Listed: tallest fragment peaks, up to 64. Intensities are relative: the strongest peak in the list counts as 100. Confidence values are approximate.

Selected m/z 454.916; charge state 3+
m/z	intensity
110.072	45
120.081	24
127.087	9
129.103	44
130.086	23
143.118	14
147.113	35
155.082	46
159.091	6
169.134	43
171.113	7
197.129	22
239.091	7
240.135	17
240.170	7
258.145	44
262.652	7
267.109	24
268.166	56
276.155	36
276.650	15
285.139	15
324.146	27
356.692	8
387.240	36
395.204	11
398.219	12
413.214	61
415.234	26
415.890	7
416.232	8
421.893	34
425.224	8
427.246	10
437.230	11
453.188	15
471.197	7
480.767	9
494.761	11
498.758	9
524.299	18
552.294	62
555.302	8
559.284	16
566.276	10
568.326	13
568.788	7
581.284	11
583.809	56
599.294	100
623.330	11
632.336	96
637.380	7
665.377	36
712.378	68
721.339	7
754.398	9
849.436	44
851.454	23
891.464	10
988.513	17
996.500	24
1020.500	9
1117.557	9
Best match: VPGLFHLWHEK, probability 0.99
Formula: C67H95N17O14
Backbone bonds with an ion: 10 of 10
Protein match: Chondroitin sulfate N-acetylgalactosaminyltransferase 2 (CSGALNACT2, Q8N6G5)
Protein positions: 478-488
Measured neutral mass: 1361.726 Da
Residues whose order the peaks leave open: none
Interpreted peaks: Imm-H = 110.072, Imm-F = 120.081, int(PG-CO) = 127.087, y1-H2O = 129.103, y1-NH3 = 130.086, int(GL-CO) = 143.118, y1 = 147.113, int(PG) = 155.082, Imm-W = 159.091, a2 = 169.134, int(GL) = 171.113, b2 = 197.129, y2-H2O = 258.145, int(HE) = 267.109, int(PGL) = 268.166, y2 = 276.155, int(WH) = 324.146, y5++ = 356.692, y3-H2O = 395.204, int(LFH) = 398.219, y3 = 413.214, int(PGLF) = 415.234, y10+++ = 421.893, y6++ = 425.224, int(HLW) = 437.230, int(WHE) = 453.188, y7++ = 498.758, int(PGLFH) = 552.294, y8++ = 555.302, int(LWHE) = 566.276, y4-H2O = 581.284, y9++ = 583.809, y4 = 599.294, y10-H2O++ = 623.330, y10++ = 632.336, int(PGLFHL) = 665.377, y5 = 712.378, y6 = 849.436, y7 = 996.500

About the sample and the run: The biological material was derived from Homo sapiens. Fragmented using HCD.